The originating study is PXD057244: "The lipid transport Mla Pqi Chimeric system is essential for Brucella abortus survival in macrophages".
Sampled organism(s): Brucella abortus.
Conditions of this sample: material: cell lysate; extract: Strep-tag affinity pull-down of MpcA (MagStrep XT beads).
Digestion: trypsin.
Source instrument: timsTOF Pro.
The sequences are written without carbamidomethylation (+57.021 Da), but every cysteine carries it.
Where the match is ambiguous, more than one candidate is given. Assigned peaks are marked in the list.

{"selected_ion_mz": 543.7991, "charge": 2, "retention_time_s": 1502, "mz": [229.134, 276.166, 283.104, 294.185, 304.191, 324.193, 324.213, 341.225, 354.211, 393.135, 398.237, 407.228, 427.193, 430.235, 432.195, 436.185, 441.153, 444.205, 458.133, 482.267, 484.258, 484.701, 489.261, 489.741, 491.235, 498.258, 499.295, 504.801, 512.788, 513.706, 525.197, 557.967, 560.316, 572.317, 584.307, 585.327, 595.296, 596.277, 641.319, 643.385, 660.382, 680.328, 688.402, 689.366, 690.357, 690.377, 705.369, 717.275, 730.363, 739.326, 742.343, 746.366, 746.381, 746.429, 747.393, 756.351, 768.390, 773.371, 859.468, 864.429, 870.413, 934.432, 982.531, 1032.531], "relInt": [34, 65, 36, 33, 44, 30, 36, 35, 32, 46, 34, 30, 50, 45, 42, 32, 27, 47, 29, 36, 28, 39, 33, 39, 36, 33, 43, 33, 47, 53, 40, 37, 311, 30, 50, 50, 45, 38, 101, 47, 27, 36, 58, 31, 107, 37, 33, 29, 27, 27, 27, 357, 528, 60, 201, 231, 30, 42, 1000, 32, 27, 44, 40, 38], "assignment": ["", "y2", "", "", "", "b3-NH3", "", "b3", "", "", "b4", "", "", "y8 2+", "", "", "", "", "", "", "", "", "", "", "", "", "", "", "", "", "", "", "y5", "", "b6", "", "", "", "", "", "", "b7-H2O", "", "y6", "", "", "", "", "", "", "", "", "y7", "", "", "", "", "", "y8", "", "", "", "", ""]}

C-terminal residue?
Arginine, R.

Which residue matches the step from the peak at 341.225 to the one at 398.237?
The two peaks differ by 57.012; this matches glycine (G), residue mass 57.021.

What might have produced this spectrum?
NILGEGNITR
Match confidence: 99%

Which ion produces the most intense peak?
Assignment for m/z 859.468: y8, i.e. the last 8 residues (LGEGNITR), charge 1+.

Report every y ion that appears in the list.
y2, y5, y6, y7 and y8.